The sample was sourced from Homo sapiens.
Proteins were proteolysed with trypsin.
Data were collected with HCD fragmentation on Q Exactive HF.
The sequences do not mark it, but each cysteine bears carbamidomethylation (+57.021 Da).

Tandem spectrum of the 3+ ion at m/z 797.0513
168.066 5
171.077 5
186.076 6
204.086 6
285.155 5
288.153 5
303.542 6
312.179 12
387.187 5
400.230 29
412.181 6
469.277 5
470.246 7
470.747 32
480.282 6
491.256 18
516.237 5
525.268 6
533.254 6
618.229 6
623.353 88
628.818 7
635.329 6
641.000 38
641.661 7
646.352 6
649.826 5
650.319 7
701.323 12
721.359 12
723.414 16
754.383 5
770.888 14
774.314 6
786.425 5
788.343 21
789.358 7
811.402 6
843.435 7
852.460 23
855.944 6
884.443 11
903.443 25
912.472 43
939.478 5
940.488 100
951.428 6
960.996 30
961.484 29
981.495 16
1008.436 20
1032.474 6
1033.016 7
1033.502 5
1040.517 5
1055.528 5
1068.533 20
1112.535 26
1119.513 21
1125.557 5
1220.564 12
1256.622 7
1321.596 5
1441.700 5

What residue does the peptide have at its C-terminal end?
Lysine, written K.

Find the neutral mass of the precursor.
The calculation (m/z − 1.00728) × 3 returns 2388.132 Da.

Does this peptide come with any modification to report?
No modifications to list.

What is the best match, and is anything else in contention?
PVRQEIESETTSEEQIQEEK, probability 0.99

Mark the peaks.
533.254: y4, 646.352: y5, 903.443: y7, 1032.474: y8, 1119.513: y9, 1220.564: y10, 1321.596: y11, 723.414: b6, 852.460: b7, 939.478: b8, 470.246: b8(2+), 1068.533: b9, 387.187: y3-H2O, 516.237: y4-NH3